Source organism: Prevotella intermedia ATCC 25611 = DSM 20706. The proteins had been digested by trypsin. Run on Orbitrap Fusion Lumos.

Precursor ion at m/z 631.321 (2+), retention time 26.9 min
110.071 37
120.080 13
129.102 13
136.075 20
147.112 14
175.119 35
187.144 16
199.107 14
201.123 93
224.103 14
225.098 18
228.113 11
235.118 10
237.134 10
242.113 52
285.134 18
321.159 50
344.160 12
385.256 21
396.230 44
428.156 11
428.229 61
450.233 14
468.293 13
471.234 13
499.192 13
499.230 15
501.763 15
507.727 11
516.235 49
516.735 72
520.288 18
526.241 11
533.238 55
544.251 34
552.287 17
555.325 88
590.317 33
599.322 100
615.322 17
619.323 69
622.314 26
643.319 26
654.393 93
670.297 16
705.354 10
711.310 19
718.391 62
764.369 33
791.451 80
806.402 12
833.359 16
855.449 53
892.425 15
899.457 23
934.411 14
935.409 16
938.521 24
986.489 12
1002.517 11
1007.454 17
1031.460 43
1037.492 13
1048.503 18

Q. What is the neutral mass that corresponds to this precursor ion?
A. 1260.627 Da, from (m/z − 1.00728) × 2.

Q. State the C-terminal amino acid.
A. Arginine, i.e. R.

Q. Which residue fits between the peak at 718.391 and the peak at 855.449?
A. The separation is 137.058, consistent with histidine (H) at residue mass 137.059.

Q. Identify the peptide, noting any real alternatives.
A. GTTFHVSM[Oxidation]PIR - high, 99%

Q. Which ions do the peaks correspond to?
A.
y1: 175.119
y3: 385.256
y5: 619.323
y6: 718.391
y7: 855.449
y7++: 428.229
y8: 1002.517
y8++: 501.763
y9++: 552.287
b5: 544.251
b6: 643.319
y4-CH4SO: 468.293
y5-CH4SO: 555.325
y6-CH4SO: 654.393
y7-CH4SO: 791.451
y7-CH4SO++: 396.230
y8-CH4SO: 938.521
y9-CH4SO++: 520.288
b3-H2O: 242.113
b5-H2O: 526.241
a6: 615.322
prec-CH4SO++: 599.322
prec-H2O++: 622.314
FHVS internal: 471.234
imm H: 110.071
imm F: 120.080